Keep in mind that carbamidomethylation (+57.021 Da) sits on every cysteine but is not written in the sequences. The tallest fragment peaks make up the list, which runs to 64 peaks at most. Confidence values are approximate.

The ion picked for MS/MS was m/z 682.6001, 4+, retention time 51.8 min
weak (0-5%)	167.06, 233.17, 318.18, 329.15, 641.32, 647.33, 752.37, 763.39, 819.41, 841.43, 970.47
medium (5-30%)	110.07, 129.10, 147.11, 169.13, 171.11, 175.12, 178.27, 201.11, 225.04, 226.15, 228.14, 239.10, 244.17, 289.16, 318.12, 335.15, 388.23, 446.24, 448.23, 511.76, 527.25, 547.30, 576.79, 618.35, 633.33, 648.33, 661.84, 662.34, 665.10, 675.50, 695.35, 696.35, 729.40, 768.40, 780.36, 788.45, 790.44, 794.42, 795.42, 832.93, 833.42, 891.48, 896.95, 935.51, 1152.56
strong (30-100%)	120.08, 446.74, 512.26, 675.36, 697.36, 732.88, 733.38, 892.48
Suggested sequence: AVFWHSSTHVLGAAAEQFLGAVLCR (99%)
Molecular formula: C124H187N35O33S
Explained intensity: 55%
Taxon: Homo sapiens
Precursor neutral mass: 2726.371 Da
Ions assigned:
immonium H: 110.07
immonium F: 120.08
b2: 171.11
y1: 175.12
int. GAV: 228.14
y2-17: 318.12
b3: 318.18
int. AEQ: 329.15
y2: 335.15
y3: 448.23
b9^2+: 527.25
y4: 547.30
b10^2+: 576.79
y5: 618.35
b11^2+: 633.33
b5: 641.32
b18^3+: 647.33
b12^2+: 661.84
b12^2+ isotope: 662.34
y6: 675.36
y20^3+: 696.35
b13^2+: 697.36
b14^2+: 732.88
b14^2+ isotope: 733.38
b15^2+: 768.40
y7: 788.45
b16^2+: 832.93
b17^2+: 896.95
y8: 935.51
b18^2+: 970.47
b10: 1152.56

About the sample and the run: The biological source of the sample is Homo sapiens. The sample: material: BCL6 immunocomplex gel band; extract: BCL6 immunoprecipitation, in-gel trypsin digest; treatment: bait: BCL6. Peptides were generated by digestion with trypsin. Fragment spectra were generated by HCD and measured on Orbitrap Fusion Lumos.